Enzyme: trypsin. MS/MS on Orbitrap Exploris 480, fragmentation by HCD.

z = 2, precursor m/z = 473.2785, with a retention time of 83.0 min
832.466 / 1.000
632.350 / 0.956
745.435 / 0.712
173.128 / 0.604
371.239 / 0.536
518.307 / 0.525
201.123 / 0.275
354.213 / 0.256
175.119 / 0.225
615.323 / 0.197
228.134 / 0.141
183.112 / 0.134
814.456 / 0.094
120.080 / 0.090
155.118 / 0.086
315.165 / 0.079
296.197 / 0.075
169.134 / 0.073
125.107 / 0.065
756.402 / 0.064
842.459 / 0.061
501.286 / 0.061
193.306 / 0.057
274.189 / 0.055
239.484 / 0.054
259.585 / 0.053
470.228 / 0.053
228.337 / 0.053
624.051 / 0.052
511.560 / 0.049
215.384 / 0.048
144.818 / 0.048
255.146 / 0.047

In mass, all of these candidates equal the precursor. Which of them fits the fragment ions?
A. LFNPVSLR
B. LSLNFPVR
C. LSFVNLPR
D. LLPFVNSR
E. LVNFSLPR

Answer: B, LSLNFPVR.

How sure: 0.99
Peak labels:
* 175.119 = y1
* 274.189 = y2
* 371.239 = y3
* 518.307 = y4
* 632.350 = y5
* 745.435 = y6
* 832.466 = y7
* 201.123 = b2
* 354.213 = y3-NH3
* 501.286 = y4-NH3
* 615.323 = y5-NH3
* 814.456 = y7-H2O
* 183.112 = b2-H2O
* 296.197 = b3-H2O
* 173.128 = a2
* 228.134 = internal-LN
* 315.165 = internal-SLN
* 120.080 = imm. F